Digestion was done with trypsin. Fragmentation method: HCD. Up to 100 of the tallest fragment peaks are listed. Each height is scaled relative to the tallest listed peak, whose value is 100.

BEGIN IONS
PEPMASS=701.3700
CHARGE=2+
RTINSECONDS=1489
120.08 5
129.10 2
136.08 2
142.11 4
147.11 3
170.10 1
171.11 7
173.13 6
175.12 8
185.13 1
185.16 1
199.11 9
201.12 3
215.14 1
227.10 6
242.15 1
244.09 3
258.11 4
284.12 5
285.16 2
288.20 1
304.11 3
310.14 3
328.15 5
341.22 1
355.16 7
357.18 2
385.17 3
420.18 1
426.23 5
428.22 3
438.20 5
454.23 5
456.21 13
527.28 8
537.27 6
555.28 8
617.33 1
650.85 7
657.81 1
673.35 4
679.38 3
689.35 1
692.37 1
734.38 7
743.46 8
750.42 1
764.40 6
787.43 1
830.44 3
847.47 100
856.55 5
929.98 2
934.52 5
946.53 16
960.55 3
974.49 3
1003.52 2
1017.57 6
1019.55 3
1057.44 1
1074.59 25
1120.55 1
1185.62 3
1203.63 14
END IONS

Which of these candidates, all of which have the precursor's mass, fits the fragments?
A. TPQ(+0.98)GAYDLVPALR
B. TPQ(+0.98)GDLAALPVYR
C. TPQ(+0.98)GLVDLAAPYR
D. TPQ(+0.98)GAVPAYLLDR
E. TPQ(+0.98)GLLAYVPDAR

Candidate D, TPQ(+0.98)GAVPAYLLDR.

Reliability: firm
Peak labels: [(847.47, "y7"), (1074.59, "y10"), (946.53, "y8"), (1203.63, "y11"), (456.21, "b5"), (199.11, "b2"), (175.12, "y1"), (555.28, "b6"), (527.28, "a6"), (355.16, "internal-PQ(+0.98)GA"), (650.85, "y12 2+"), (171.11, "a2"), (1017.57, "y9"), (537.27, "b6-H2O"), (227.10, "internal-PQ(+0.98)"), (454.23, "internal-PQ(+0.98)GAV"), (438.20, "b5-H2O"), (328.15, "b3"), (284.12, "internal-PQ(+0.98)G"), (258.11, "internal-Q(+0.98)GA"), (428.22, "a5"), (310.14, "b3-H2O"), (1185.62, "y11-H2O"), (385.17, "b4"), (830.44, "y7-NH3"), (679.38, "y5"), (357.18, "a4"), (136.08, "Y immonium"), (750.42, "y6"), (692.37, "precursor-H2O 2+")]